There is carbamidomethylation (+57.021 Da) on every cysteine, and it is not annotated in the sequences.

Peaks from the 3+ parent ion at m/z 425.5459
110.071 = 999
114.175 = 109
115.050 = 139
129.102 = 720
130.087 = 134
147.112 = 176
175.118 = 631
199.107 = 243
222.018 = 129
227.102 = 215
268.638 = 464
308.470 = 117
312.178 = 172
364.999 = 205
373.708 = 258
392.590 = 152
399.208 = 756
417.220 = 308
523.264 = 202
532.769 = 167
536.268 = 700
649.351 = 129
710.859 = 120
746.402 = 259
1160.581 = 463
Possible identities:
1. GGPETSPLHSHR (confident, 99%)
Elemental formula: C53H83N19O18
Error: -0.4 ppm
Share of listed intensity explained: 75%
Backbone bonds with an ion: 8 of 11
Precursor neutral mass: 1273.616 Da
Residues whose order the peaks leave open: P3-T5
What each peak is:
110.071,imm H
115.050,b2
175.118,y1
199.107,internal-PE-CO
227.102,internal-PE
268.638,y4^2
312.178,y2
373.708,y6^2
399.208,y3
417.220,y7^2
523.264,y9-H2O^2
536.268,y4
649.351,y5
746.402,y6
1160.581,y10

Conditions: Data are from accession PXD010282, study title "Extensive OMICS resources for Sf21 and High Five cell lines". The study covers Spodoptera frugiperda and Trichoplusia ni. Conditions of this sample: strain: Sf21; material: cells; extract: tryptic peptides, high pH reversed-phase prefractionated; method: MaxQuant Andromeda peak list, HCD FTMS. Digestion protease: trypsin. Processing: isotope clusters collapsed and converted to charge 1; other peaks left as measured.